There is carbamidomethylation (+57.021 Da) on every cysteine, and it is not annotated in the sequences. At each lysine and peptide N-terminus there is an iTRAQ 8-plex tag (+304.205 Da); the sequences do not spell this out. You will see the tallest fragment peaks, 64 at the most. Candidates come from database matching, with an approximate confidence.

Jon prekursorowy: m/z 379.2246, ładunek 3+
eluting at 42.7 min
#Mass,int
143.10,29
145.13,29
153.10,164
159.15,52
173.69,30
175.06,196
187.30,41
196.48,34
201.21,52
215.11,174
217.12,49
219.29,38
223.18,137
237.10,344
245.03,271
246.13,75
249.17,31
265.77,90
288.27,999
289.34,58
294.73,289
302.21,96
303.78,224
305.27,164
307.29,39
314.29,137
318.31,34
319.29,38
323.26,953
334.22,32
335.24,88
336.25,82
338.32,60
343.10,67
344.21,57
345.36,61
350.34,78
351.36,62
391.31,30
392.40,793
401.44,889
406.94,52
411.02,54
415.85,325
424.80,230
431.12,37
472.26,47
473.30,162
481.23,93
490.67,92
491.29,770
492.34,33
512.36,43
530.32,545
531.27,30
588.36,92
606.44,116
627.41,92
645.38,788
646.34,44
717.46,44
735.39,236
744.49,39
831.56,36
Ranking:
1. SVDEILR (secure)
PTMs: only the fixed ones
Formula: C42[13C]7H86N13[15N]O16
Error: -2.8 ppm
Backbone bonds with an ion: 6 of 6
Matched peaks: 175.06 (y1), 201.21 (y3^2), 265.77 (y4^2), 288.27 (y2), 303.78 (b3^2), 314.29 (y5-H2O^2), 323.26 (y5^2), 392.40 (b1), 401.44 (y3), 415.85 (b5-H2O^2), 424.80 (b5^2), 473.30 (b2-H2O), 481.23 (b6^2), 491.29 (b2), 492.34 (b2 iso1), 512.36 (y4-H2O), 530.32 (y4), 531.27 (y4 iso1), 588.36 (b3-H2O), 606.44 (b3), 627.41 (y5-H2O), 645.38 (y5), 646.34 (y5 iso1), 735.39 (b4), 744.49 (y6)

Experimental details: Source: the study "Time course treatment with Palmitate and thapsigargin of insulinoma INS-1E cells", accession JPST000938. Material from Rattus rattus was analysed. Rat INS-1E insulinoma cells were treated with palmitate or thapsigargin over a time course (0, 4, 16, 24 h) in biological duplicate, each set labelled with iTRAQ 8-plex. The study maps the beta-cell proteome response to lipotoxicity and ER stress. Experimental condition: material: INS-1E insulinoma cells; strain: INS-1E. enzyme=trypsin. Acquisition details: instrument LTQ Orbitrap Velos, fragmentation CID. Fragment m/z values are accurate only to about 0.5.